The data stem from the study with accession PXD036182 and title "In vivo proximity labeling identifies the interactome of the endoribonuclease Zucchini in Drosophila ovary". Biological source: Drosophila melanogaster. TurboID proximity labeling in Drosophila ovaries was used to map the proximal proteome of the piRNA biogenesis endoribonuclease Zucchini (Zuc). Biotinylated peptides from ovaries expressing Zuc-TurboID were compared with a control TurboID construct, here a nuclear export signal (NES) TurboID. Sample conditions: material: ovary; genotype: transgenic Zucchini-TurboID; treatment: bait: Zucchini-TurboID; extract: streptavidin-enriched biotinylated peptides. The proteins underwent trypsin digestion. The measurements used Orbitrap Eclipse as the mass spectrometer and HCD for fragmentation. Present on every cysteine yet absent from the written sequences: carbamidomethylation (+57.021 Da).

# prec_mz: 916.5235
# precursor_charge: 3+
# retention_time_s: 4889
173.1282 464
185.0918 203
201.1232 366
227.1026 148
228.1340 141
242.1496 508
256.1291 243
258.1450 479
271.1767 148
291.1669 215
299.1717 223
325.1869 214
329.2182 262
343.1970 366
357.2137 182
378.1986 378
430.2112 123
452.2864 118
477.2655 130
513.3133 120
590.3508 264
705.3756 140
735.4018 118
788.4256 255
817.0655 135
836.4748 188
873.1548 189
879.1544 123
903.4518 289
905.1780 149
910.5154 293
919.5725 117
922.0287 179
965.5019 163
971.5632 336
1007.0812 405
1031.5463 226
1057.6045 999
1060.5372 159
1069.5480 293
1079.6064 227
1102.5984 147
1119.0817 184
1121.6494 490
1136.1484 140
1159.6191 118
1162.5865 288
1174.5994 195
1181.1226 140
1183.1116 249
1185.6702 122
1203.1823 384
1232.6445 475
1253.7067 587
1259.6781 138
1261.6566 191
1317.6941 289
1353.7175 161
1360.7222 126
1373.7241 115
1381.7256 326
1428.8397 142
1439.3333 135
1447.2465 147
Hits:
* LQTYKTAVETAILLLRIDDIVSGSK (99%)
Error: +0.2 ppm
Intensity explained: 43%
Source protein: T-complex protein 1 subunit gamma (CCT3, P48605)
Precursor neutral mass: 2746.549 Da
Residues whose order the peaks leave open: L1-Q2, E9-I12, L13-D18, G23-K25
Fragment ions: y20++ 1057.6045, y23++ 1253.7067, b2 242.1496, y21++ 1121.6494, y19++ 1007.0812, y22++ 1203.1823, y4 378.1986, b3 343.1970, y18++ 971.5632, prec-H2O+++ 910.5154, y6 590.3508, b7-H2O 788.4256, b19++ 1079.6064, y3 291.1669, b3-H2O 325.1869, y17++ 922.0287, y13 1428.8397, y7 705.3756, b20++ 1136.1484, y5 477.2655, b6 735.4018
Probable co-eluting peptide: TVGVLGAGLMGAGIVQVSVDKGYQVVMKDATEAGLAR, charge 4, m/z 915.99; its peaks: b2 201.1232, b3 258.1450, b4 357.2137, y9 903.4518, y10 1031.5463, y11 1162.5865, y12 1261.6566, y13 1360.7222